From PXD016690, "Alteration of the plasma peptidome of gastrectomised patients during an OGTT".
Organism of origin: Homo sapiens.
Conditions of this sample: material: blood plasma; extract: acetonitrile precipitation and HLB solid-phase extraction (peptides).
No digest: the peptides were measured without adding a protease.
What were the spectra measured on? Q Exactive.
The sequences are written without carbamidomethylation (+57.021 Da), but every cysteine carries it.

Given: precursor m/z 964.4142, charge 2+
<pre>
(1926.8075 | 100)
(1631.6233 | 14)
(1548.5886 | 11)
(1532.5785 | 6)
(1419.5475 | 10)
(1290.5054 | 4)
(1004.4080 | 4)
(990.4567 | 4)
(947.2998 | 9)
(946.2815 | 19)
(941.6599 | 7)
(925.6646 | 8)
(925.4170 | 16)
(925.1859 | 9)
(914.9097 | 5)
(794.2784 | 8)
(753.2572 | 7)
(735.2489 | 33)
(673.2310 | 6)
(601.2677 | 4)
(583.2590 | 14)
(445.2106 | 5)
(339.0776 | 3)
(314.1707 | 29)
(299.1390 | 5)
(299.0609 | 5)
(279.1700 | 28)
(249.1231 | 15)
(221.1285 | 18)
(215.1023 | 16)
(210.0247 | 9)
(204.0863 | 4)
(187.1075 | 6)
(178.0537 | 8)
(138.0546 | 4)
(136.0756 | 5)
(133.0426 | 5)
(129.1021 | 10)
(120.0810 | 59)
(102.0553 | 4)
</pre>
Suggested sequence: VDVMCTAFHDNEETFL [probable, 90%]
Chemical formula: C83H122N20O29S2 | Monoisotopic mass: 1926.8128 Da | Share of listed intensity explained: 28% | Bonds covered: 4 of 15 | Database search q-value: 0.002 | Protein: Albumin (ALB, P02768) | Location: 144-159 | Measured neutral mass: 1926.814 Da
Fragment ions:
  102.0553 E immonium
  120.0810 F immonium
  133.0426 C(cam) immonium
  187.1075 a2
  215.1023 b2
  279.1700 y2
  314.1707 b3
  445.2106 b4